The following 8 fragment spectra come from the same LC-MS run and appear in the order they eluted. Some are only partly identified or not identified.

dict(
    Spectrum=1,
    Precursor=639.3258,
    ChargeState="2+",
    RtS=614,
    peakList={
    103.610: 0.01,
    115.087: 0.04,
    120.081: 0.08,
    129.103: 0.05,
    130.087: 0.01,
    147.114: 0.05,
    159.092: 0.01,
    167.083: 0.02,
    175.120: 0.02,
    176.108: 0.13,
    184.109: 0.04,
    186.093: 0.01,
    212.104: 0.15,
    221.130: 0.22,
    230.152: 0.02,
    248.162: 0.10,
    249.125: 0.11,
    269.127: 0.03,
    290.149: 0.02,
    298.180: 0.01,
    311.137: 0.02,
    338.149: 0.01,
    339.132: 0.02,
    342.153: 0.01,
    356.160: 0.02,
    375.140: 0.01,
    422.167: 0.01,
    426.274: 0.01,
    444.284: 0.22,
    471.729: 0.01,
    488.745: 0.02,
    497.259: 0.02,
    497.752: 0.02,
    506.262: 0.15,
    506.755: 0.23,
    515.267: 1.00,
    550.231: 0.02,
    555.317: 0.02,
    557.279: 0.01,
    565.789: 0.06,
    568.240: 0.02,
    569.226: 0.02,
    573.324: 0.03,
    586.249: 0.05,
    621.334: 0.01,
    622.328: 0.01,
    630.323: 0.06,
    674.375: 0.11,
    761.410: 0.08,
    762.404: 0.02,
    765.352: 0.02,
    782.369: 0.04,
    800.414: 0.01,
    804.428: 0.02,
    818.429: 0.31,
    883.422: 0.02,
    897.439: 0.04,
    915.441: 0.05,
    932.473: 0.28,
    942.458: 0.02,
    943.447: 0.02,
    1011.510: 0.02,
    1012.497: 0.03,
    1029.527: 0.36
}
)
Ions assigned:
y10 2+	515.27
y10	1029.53
y8	818.43
y9	932.47
y10-NH3 2+	506.76
y4	444.28
a2	221.13
y10-H2O 2+	506.26
internal PN	212.10
b2	249.13
y6	674.38
y2	248.16
imm. F	120.08
y7	761.41
y11 2+	565.79
precursor-H2O 2+	630.32
y1	147.11
internal PNGSTE	586.25
y1-H2O	129.10
y9-NH3	915.44
internal PN-CO	184.11
internal PNG	269.13
y10-NH3	1012.50
y5	573.32
internal PNGS	356.16
y10-H2O	1011.51
y2-H2O	230.15
y5-H2O	555.32
y1-NH3	130.09
y4-H2O	426.27
y11-NH3 2+	557.28
internal PVT	298.18
y8-H2O	800.41
Peptide: FTPNGSTEPVTK
Probability correct: 99%
Precursor error: +5.6 ppm
Matched intensity: 85%
Bond coverage: 10 of 11
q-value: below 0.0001
Precursor neutral mass: 1276.637 Da
Order not fixed by the main ion series: P9-V10

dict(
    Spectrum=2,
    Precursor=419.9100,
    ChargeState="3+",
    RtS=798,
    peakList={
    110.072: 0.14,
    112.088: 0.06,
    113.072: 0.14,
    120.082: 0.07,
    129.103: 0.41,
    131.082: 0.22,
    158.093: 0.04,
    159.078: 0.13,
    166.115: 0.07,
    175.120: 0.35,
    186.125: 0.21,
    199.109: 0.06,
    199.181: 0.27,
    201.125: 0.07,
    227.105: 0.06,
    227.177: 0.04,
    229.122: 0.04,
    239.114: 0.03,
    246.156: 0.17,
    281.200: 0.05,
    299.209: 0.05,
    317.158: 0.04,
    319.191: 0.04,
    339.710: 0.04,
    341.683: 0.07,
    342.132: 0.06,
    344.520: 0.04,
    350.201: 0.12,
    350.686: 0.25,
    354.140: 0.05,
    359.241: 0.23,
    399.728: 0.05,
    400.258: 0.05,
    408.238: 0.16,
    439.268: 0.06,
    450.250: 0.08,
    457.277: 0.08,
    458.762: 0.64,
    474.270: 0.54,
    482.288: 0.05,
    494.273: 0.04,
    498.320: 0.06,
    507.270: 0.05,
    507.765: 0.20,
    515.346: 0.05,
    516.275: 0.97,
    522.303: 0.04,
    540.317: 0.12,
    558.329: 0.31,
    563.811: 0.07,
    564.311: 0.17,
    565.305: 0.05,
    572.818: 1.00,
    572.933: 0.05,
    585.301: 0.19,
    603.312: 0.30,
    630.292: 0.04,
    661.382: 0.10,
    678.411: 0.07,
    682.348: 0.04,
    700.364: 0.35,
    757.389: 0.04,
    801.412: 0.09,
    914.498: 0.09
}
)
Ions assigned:
y9 2+	572.82
y8 2+	516.28
y7 2+	458.76
y1	175.12
a2	199.18
y8-NH3 2+	507.77
y9-NH3 2+	564.31
y6 2+	408.24
imm. H	110.07
y5-NH3	661.38
y7-NH3 2+	450.25
internal LD-CO	201.13
y9-H2O 2+	563.81
y2 2+	166.12
y5	678.41
y4-NH3	498.32
imm. R-NH3	112.09
y4	515.35
y8-H2O 2+	507.27
y6-NH3 2+	399.73
internal DTH	354.14
y8 3+	344.52
y5 2+	339.71
b2	227.18
internal LD	229.12
y1-NH3	158.09
internal TH	239.11
Peptide: ILDTHYAIRR
Probability correct: 99%
Precursor error: +7.3 ppm
Matched intensity: 50%
Bond coverage: 8 of 9
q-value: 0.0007
Precursor neutral mass: 1256.708 Da
Order not fixed by the main ion series: A7-I8
Another precursor seems to contribute: GTGKLTPEDIAR (3+, m/z 419.90): b2 159.08, y2 246.16, y3 359.24, b5 457.28, y4 474.27, b6 558.33, y5 603.31, y6 700.36, y7 801.41, y8 914.50

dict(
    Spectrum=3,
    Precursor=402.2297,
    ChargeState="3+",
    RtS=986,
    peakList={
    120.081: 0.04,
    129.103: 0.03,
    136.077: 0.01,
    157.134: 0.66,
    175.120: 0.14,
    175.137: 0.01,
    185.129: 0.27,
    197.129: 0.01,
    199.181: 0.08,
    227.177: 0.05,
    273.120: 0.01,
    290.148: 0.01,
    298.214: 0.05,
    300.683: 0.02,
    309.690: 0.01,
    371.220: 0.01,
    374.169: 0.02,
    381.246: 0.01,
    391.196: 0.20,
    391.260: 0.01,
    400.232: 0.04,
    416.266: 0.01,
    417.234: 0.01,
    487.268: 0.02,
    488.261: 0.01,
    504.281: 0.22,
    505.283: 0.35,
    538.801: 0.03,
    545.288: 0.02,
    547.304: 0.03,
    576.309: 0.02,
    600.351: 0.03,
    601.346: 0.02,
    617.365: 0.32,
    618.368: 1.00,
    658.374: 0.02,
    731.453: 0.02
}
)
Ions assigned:
y1	175.12
y3	400.23
imm. F	120.08
y4	547.30
b4	545.29
b5	658.37
b3	417.23
Peptide: RLM(+15.99)QIFPQR
Probability correct: 90%
Precursor error: +10.5 ppm
Matched intensity: 8%
Bond coverage: 5 of 8
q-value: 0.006
Precursor neutral mass: 1203.667 Da
Order not fixed by the main ion series: R1-M3, P7-Q8
Another precursor seems to contribute: AILLTDR (2+, m/z 401.25): b2 185.13, y2 290.15, b3 298.21, y3 391.20, y4 504.28, y5 617.37

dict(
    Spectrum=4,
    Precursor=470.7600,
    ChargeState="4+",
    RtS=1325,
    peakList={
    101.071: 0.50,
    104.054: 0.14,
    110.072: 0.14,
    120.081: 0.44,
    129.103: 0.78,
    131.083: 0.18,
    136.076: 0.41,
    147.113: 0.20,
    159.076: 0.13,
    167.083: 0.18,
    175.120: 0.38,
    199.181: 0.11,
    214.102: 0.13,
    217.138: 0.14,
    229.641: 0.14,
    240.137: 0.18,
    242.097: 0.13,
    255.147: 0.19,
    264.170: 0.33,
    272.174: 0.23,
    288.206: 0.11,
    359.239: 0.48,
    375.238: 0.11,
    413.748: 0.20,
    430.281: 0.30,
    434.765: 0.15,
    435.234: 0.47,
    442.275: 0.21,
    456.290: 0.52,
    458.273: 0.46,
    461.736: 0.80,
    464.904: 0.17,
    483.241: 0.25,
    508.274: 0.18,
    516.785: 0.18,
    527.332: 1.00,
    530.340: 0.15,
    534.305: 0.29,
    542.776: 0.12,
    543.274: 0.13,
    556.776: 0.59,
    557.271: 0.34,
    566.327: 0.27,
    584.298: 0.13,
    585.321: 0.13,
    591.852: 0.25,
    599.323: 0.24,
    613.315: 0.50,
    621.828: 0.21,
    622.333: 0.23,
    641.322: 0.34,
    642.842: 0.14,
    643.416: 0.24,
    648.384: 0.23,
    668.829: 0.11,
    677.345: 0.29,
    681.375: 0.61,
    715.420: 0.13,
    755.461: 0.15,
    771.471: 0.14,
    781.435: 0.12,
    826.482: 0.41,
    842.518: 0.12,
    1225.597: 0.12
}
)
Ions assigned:
y5	527.33
b9 2+	556.78
b10 2+	613.32
imm. Q	101.07
y3	359.24
y8 2+	458.27
imm. F	120.08
imm. Y	136.08
y1	175.12
y5 2+	264.17
y4	430.28
b11 2+	677.35
b8 2+	483.24
internal PAA	240.14
y11-NH3 2+	642.84
y10-NH3 2+	585.32
y2	288.21
b11-NH3 2+	668.83
Peptide: KSISYDDRFIQPAAIR
Probability correct: 99%
Precursor error: +8.3 ppm
Matched intensity: 38%
Bond coverage: 8 of 15
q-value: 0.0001
Precursor neutral mass: 1879.011 Da
Order not fixed by the main ion series: K1-R8

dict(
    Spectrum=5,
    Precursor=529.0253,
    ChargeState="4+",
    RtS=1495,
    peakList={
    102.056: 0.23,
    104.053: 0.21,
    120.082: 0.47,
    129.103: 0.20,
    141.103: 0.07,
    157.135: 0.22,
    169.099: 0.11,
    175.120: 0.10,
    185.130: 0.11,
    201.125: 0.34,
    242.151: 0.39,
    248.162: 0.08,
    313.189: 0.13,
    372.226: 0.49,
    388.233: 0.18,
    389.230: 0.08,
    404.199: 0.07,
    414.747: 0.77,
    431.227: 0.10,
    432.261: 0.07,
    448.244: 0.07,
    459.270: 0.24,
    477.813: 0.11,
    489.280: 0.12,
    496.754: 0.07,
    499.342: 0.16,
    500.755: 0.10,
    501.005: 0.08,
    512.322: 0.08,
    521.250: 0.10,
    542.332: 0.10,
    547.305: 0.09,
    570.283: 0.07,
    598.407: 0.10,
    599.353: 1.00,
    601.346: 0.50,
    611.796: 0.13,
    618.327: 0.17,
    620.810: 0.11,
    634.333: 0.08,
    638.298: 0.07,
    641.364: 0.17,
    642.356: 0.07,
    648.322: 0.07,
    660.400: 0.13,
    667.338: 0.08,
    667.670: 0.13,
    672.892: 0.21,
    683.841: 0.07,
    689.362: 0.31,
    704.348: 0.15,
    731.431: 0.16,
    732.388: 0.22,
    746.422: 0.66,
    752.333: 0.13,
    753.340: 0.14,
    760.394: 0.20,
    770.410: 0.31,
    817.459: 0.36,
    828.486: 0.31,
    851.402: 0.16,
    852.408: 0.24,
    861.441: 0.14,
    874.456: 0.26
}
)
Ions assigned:
imm. F	120.08
y6	689.36
imm. E	102.06
y1-H2O	129.10
y7	760.39
y5	618.33
b14-NH3 2+	704.35
y8	861.44
y19 3+ 13C	667.67
y4	489.28
y19 4+	500.76
y8 2+	431.23
b6	634.33
y19 3+	667.34
y19 4+ 13C	501.01
y12 2+	648.32
y13 2+	683.84
Peptide: IPSAQHLAFSAETAAEDARK
Probability correct: 90%
Precursor error: +5.7 ppm
Matched intensity: 21%
Bond coverage: 9 of 19
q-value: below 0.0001
Precursor neutral mass: 2112.072 Da
Order not fixed by the main ion series: P2-H6, F9-E12, D17-K20
Another precursor seems to contribute: GSHNLENVMAAAAAAR (3+, m/z 528.27): y1 175.12, y4 388.23, y5 459.27, y7 601.35, y8 732.39, b7 752.33, b8 851.40

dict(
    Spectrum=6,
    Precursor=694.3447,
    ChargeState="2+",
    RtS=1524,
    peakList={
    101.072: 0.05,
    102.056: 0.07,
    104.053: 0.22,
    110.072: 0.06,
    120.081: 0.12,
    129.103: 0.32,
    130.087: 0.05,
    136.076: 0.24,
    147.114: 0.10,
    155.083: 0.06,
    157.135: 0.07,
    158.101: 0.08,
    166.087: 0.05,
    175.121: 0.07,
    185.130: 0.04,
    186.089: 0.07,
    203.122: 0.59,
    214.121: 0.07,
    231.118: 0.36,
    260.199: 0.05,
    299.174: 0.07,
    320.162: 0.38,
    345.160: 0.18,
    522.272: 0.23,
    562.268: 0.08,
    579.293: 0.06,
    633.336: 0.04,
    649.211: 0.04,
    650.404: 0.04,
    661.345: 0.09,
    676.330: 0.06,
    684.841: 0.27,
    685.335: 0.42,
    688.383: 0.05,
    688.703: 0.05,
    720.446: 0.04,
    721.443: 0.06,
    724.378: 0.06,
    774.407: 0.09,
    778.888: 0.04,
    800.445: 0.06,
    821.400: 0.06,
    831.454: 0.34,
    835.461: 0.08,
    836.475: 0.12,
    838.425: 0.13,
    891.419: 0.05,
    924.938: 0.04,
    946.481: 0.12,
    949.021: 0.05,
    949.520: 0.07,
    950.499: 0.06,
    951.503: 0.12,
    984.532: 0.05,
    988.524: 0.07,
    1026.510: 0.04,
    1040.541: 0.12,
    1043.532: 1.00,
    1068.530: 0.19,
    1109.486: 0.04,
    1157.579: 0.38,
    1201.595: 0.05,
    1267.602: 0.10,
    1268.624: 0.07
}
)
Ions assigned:
y10	1043.53
a2	203.12
precursor-H2O 2+	685.34
y3	320.16
y11	1157.58
b2	231.12
y8	831.45
y10 2+	522.27
imm. M	104.05
b10	1068.53
b3	345.16
a10	1040.54
y9	946.48
imm. F	120.08
y6	661.35
internal NA	186.09
internal VN	214.12
y11 2+	579.29
internal PG	155.08
y1	166.09
y10-NH3	1026.51
Peptide: MVNPDGLRNAPGF
Probability correct: 99%
Precursor error: +2.5 ppm
Matched intensity: 60%
Bond coverage: 7 of 12
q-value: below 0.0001
Precursor neutral mass: 1386.675 Da
Order not fixed by the main ion series: M1-V2, G6-L7, R8-A10, P11-G12

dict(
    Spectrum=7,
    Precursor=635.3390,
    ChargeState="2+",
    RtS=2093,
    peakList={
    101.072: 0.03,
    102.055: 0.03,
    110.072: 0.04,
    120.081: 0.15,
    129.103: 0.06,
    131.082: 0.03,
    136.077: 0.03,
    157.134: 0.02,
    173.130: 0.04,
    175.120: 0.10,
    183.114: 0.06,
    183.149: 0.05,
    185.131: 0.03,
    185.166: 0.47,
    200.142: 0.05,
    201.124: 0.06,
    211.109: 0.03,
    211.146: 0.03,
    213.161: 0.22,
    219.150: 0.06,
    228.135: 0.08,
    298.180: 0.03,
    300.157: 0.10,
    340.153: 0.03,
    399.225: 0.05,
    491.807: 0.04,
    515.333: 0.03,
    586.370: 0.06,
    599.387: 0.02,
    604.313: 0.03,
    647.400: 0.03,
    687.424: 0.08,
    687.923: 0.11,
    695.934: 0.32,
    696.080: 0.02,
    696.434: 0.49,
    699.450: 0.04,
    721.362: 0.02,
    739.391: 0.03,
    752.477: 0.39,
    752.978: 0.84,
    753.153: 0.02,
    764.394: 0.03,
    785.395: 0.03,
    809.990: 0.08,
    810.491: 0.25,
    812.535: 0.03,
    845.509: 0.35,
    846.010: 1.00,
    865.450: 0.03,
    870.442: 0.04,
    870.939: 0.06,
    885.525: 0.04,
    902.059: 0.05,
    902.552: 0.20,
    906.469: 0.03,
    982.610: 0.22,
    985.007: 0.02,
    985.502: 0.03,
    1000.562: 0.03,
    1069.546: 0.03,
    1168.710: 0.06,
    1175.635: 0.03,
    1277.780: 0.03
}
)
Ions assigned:
imm. F	120.08
y1	175.12
y5-H2O 2+	300.16
b2	201.12
b2-H2O	183.11
a2	173.13
y9	1069.55
imm. E	102.06
y7	865.45
Peptide: SLGFFTLEEAR
Probability correct: 70%
Precursor neutral mass: 1268.663 Da
Another precursor seems to contribute: VLADLPPREVLLAQVLR (3+, m/z 634.73): b2 213.16, b4 399.23, y4 515.33, y5 586.37, y6 699.45, y7 812.54

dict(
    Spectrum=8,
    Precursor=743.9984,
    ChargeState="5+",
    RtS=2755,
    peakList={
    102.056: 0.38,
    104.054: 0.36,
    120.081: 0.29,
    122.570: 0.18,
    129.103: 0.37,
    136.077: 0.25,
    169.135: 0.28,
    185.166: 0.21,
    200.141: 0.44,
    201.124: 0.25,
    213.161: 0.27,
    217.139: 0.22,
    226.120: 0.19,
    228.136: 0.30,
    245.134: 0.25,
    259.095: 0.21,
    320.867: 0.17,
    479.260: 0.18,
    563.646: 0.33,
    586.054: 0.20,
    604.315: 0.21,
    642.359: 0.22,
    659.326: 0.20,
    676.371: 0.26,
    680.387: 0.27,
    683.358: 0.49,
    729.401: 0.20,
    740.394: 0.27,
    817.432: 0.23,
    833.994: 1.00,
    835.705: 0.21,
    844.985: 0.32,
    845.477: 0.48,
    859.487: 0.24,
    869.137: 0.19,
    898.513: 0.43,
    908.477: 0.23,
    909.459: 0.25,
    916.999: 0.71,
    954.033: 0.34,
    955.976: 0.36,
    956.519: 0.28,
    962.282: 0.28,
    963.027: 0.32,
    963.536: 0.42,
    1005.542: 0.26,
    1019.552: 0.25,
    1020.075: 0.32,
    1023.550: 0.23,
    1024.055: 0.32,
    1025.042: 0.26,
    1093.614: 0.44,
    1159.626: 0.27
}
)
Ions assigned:
y15 2+	833.99
a2	200.14
y16 2+	898.51
y17 2+ 13C	963.54
imm. E	102.06
y1-H2O	129.10
imm. M	104.05
y17-H2O 2+	954.03
y17 2+	963.03
b2	228.14
imm. F	120.08
precursor-H2O 5+	740.39
imm. Y	136.08
y17 3+	642.36
b6	604.32
Peptide: NIGYGVVTPQLEEMFLEEPELVKQGGHYGIKLK
Probability correct: 60%
Precursor neutral mass: 3714.956 Da

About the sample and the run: The sample originates from Acididesulfobacillus acetoxydans. Sample details: strain: DSM 29876; material: cells; medium: anoxic basal medium with glycerol and yeast extract; time: mid-exponential phase; treatment: sulfate as electron acceptor (20 mM sulfate). The protease here was trypsin. The peptide ions were fragmented by HCD; the mass spectrometer was Orbitrap Exploris 480.